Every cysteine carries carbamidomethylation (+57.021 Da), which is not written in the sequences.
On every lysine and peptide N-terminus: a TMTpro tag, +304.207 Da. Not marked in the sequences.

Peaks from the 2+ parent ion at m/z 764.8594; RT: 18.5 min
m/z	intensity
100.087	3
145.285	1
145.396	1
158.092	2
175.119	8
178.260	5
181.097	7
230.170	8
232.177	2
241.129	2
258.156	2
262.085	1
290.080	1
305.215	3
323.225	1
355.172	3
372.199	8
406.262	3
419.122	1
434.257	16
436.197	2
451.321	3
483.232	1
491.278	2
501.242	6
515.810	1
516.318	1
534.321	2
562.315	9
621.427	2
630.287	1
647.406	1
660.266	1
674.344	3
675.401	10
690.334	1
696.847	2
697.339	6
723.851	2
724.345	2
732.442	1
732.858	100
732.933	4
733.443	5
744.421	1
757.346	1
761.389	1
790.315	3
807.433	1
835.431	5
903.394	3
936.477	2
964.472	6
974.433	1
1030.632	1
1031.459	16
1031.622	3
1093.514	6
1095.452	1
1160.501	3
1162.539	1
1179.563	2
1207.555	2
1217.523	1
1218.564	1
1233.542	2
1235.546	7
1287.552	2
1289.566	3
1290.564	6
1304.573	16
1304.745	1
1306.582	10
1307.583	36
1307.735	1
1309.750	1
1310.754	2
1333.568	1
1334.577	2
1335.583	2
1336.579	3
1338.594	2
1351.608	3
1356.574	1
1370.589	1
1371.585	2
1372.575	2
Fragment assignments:
* 158.092 = y1-NH3+
* 175.119 = y1+
* 258.156 = y2-CH4SO+
* 305.215 = cleaved tag
* 372.199 = y3-CH4SO+
* 406.262 = a1+
* 434.257 = b1+
* 436.197 = y3+
* 491.278 = b2+
* 501.242 = y4-CH4SO+
* 534.321 = a3+
* 562.315 = b3+
* 630.287 = y5-CH4SO+
* 647.406 = a4+
* 675.401 = b4+
* 732.858 = precursor-CH4SO++
* 790.315 = y6-CH4SO+
* 807.433 = a5+
* 835.431 = b5+
* 903.394 = y7-CH4SO+
* 936.477 = a6+
* 964.472 = b6+
* 974.433 = y8-CH4SO+
* 1031.459 = y9-CH4SO+
* 1093.514 = b7+
* 1095.452 = y9+
* 1179.563 = a8+
* 1207.555 = b8+
* 1336.579 = b9-H2O+
Peptide candidates:
1) EGALCEENM[Oxidation]R (0.99)
PTMs: oxidation on M9; Formula: C54[13C]7H102N16[15N]2O23S2; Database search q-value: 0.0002; Organism: Mus musculus; Precursor neutral mass: 1527.704 Da; Residues the ladder does not order: none

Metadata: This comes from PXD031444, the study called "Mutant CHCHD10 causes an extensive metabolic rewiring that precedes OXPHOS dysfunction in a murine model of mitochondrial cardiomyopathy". Sample origin: Mus musculus. Sample conditions: material: heart. The protein sample was treated with trypsin for digestion. Acquired on Orbitrap Fusion Lumos with HCD.